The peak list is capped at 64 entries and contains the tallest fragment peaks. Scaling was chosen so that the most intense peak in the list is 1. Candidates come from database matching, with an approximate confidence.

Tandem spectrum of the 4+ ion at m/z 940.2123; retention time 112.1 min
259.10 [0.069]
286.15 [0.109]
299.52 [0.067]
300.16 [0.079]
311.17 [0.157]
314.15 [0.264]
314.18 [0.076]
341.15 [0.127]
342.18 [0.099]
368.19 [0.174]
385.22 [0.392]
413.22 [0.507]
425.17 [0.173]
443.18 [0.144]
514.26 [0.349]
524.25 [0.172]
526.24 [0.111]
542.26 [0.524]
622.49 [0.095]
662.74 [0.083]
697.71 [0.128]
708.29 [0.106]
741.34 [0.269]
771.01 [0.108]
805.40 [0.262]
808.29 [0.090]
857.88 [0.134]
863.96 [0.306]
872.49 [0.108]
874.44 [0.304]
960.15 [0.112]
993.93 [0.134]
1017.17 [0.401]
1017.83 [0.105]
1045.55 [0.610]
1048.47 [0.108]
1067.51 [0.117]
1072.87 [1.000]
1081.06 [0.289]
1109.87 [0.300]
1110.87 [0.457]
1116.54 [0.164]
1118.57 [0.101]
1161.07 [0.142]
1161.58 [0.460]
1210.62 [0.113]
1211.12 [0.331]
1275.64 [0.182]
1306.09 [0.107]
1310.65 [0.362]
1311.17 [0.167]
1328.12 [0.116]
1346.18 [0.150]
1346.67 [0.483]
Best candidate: AGGAGVEPAGDGQAAEVC[+57.0215]APEHPHQLEHLHQIFVTK (probable, 90%)
PTMs: carbamidomethylation on C18 | Molecular formula: C163H249N49O52S | Monoisotopic mass: 3756.8067 Da | Mass error: +3.6 ppm | Backbone bonds with an ion: 11 of 35 | Neutral mass: 3756.820 Da | Residues the ladder does not order: A1-G5, P8-Q13, A15-E16, P20-H22, P23-L29, H30-K36
Peak labels: y7 (872.49), y14++ (863.96), y17++ (1045.55), y18++ (1081.06), y19++ (1161.07), y20++ (1210.62), y22++ (1310.65), y23++ (1346.18), y29+++ (1072.87), b5 (314.15), b6 (413.22), b7 (542.26), b7-H2O (524.25), a5 (286.15), a6 (385.22), a7 (514.26), int AEV (300.16), int PAGD (341.15)

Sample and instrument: Species sampled: Homo sapiens. The sample: material: peripheral blood mononuclear cell nuclear extract; treatment: none (nuclear proteome); extract: nuclear extract, FASP digest; method: label-free, SAX fractionation; fraction: SAX pH 5. Fragmentation method: HCD.